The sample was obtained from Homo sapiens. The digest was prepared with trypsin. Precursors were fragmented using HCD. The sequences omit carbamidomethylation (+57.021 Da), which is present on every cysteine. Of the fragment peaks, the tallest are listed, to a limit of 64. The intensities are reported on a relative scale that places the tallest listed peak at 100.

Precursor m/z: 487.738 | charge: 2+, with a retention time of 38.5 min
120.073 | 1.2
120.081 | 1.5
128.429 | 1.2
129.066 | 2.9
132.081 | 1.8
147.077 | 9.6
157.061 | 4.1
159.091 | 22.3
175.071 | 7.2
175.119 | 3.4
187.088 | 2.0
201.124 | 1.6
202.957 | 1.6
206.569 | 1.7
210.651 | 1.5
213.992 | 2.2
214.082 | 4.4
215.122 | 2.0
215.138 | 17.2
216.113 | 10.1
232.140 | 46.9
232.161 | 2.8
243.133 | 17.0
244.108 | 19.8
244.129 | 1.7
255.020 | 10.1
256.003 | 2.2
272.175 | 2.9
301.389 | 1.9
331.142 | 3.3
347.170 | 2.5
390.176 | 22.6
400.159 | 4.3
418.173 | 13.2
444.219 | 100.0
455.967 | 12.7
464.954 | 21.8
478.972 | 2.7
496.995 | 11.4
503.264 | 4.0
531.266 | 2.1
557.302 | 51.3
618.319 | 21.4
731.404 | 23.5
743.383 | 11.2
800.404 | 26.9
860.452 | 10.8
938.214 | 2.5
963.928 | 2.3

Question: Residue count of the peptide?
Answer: Its length is 9 residues.

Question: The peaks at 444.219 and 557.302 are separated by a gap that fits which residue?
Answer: With a residue mass of 113.084, leucine or isoleucine (L/I) matches the gap of 113.083.

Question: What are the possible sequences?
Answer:
* SSGWIPDGR: high

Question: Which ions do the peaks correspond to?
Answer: 175.119 -> y1 +R, 232.140 -> y2 +G, 347.170 -> y3 +D, 444.219 -> y4 +P, 557.302 -> y5 +I, 743.383 -> y6 +W, 800.404 -> y7 +G, 175.071 -> b2 +SS, 418.173 -> b4 +GW, 157.061 -> b2-H2O, 214.082 -> b3-H2O, 400.159 -> b4-H2O, 147.077 -> a2, 390.176 -> a4, 216.113 -> internal-GW-CO, 244.108 -> internal-GW, 331.142 -> internal-SGW, 159.091 -> imm(W)

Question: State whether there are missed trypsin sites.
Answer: None.

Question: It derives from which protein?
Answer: Sodium channel modifier 1 (SCNM1, Q9BWG6), residues 198 to 206.

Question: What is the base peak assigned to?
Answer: What appears at m/z 444.219 is y4, namely the last 4 residues (PDGR), charge 1+.